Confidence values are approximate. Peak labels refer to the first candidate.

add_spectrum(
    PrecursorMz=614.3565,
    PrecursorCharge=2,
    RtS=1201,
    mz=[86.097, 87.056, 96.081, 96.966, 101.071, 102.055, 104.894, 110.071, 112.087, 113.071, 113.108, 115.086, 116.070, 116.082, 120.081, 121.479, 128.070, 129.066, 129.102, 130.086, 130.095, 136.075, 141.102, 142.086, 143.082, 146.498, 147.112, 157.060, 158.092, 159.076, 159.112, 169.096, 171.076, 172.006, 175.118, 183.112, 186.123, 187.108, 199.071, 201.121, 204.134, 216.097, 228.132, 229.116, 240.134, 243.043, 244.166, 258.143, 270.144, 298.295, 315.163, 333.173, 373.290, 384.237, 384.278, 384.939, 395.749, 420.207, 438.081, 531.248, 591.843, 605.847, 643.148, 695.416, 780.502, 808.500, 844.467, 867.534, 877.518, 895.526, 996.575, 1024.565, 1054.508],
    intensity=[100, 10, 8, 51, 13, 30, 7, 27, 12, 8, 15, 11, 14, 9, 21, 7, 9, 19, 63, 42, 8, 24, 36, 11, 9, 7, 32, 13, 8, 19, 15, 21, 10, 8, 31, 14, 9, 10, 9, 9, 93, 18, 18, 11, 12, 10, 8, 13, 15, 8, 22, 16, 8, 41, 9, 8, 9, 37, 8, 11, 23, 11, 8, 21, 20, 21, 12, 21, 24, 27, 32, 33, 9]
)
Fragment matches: 204.134 is y1; 333.173 is y2; 420.207 is y3; 844.467 is y7; 228.132 is b2; 384.237 is b3; 695.416 is b6; 808.500 is b7; 895.526 is b8; 1024.565 is b9; 186.123 is y1-H2O; 187.108 is y1-NH3; 315.163 is y2-H2O; 395.749 is b7-H2O++; 877.518 is b8-H2O; 780.502 is a7; 867.534 is a8; 996.575 is a9; 605.847 is prec-NH3++; 86.097 is immonium L/I; 87.056 is immonium N; 102.055 is immonium E; 112.087 is immonium R-NH3
Suggested sequence: LNRPLTLSEK(cam)
Probability: 0.45
Not ruled out: LNRPLTLSE(cam)K, probability 0.30; other, probability 0.25
Same sequence; the site is what is uncertain.

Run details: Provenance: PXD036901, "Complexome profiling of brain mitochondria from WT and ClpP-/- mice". The biological material was derived from Mus musculus. Brain mitochondria solubilised with digitonin, blue native PAGE (3-18% gradient), lanes cut into equal slices, in-gel trypsin digestion; nanoLC C18 on Q Exactive Plus, data-dependent acquisition. Experimental condition: run type: fraction series; material: brain mitochondria; genotype: Clpp knockout; extract: digitonin-solubilised mitochondrial complexes. Proteolysis: trypsin. Fragmentation type: HCD.